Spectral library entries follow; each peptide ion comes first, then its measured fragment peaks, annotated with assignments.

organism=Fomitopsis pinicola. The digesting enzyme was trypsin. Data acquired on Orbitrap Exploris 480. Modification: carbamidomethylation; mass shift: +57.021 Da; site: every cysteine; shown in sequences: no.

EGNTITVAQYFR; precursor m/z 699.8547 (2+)
120.081 4 immonium F
129.102 7
136.076 5 immonium Y
169.061 8 b2-H2O
171.149 5
174.318 3
175.119 12 y1
198.088 5
210.027 4
212.102 6
215.140 5 int. TI
226.535 45
226.567 33
255.107 4
267.602 4
273.123 5 a3
283.104 12 b3-H2O
301.114 6 b3
339.130 3
356.156 4
358.250 4
363.937 4
366.138 19
384.150 24 b4-H2O
402.161 7 b4
451.234 5
452.215 7
469.234 4
470.229 5
485.249 6 y3
497.237 4 b5-H2O
613.313 9 y4
672.369 8
684.350 33 y5
765.135 3
772.436 7
783.413 22 y6
884.463 100 y7
900.466 7
997.545 23 y8
1013.569 4
1098.594 13 y9
1255.933 4
Chance of being right: 0.99

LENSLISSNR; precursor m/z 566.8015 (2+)
120.081 7
129.103 10
166.840 7
174.651 8
175.120 19 y1
202.081 9 int. NS
215.139 61 a2
219.117 10
226.545 82
227.067 7
242.618 6
243.134 48 b2
283.201 7
294.828 7
297.157 8
313.115 7
376.197 14 y3
426.197 11 b4-H2O
446.194 6 y4-NH3
463.225 69 y4
468.805 6
512.281 7
576.310 92 y5
689.396 37 y6
690.390 8
776.431 25 y7
872.469 8 y8-H2O
873.447 14 y8-NH3
890.472 100 y8
1002.511 8
1019.505 17 y9
1161.980 7
Chance of being right: 0.99

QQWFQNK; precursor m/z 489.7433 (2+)
120.081 41 immonium F
128.081 9
129.066 38
129.102 74 y1-H2O
130.065 17
130.086 23 y1-NH3
136.076 24
141.102 13
143.118 15
145.097 14
146.092 12
147.113 31 y1
149.045 16
155.081 9
159.092 75 immonium W
167.056 14
169.098 9
170.062 9
173.092 10
175.120 12
185.163 9
187.087 10
209.094 10
211.120 10
212.102 17
226.120 15
226.538 84
226.570 40
234.124 15
239.114 38 b2-H2O
240.097 18 b2-NH3
244.129 15 y2-NH3
249.154 7
257.126 8 b2
261.156 31 y2
276.139 8
306.087 7
306.161 12
371.205 14 y3-H2O
372.189 25 y3-NH3
395.856 13
400.984 74
403.726 15
418.995 100
425.192 9 b3-H2O
480.741 19 precursor-H2O²⁺
481.240 23 precursor-H2O²⁺ iso1
498.340 21
524.273 13
536.282 29 y4
572.270 11
635.397 8
637.352 8
692.349 9
693.345 12
708.394 8
709.406 8
716.370 13
717.384 8
722.364 20 y5
744.735 8
804.456 9
833.410 7
874.424 8
Chance of being right: 0.98